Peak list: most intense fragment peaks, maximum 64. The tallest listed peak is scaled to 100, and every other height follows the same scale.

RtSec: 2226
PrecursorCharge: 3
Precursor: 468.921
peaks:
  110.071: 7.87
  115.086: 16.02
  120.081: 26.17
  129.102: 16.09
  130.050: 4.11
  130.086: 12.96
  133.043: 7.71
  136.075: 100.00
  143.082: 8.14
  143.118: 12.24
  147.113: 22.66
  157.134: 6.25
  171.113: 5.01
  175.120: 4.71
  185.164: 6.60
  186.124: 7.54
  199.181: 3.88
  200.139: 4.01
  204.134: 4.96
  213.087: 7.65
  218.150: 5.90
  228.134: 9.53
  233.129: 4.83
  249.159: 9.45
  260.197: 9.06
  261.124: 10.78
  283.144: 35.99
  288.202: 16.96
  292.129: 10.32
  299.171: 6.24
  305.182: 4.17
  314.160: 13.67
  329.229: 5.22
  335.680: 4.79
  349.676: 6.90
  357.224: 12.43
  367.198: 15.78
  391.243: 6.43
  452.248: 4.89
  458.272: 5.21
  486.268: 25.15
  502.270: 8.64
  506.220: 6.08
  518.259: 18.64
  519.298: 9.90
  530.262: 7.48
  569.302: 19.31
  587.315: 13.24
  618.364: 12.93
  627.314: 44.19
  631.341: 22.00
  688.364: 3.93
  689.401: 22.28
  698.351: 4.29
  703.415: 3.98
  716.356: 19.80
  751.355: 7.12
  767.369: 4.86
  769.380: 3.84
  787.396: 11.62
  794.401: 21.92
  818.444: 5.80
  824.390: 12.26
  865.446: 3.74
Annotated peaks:
147.11 y1+
260.20 y2+
519.30 y4+
618.36 y5+
689.40 y6+
818.44 y7+
357.22 b3+
486.27 b4+
587.32 b5+
716.36 b6+
787.40 b7+
129.10 y1-H2O+
130.09 y1-NH3+
502.27 y4-NH3+
569.30 b5-H2O+
698.35 b6-H2O+
349.68 b6-H2O++
769.38 b7-H2O+
329.23 a3+
458.27 a4+
688.36 a6+
299.17 AVQ internal
Top hit: RTVETEAVQMLK
P(correct): 99%
Modifications: none
Molecular formula: C59H105N17O20S
Share of listed intensity explained: 32%
Bonds covered: 8 of 11
Order not shown by the fragments: R1-V3, Q9-M10
Likely also present: AAYLDDLR (2+, m/z 468.74): b2+ 143.08, y1+ 175.12, y2+ 288.20, y4+ 518.26, y5+ 631.34, y6+ 794.40, y7+ 865.45

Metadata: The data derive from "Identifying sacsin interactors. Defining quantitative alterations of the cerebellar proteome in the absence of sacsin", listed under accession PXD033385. Species listed for the study: Homo sapiens and Mus musculus. The sample: strain: C57BL/6; material: cerebellum; genotype: wild type; extract: whole tissue lysate (8 M urea); method: Orbitrap Exploris 480. Proteins were cut into peptides with trypsin. These are HCD spectra.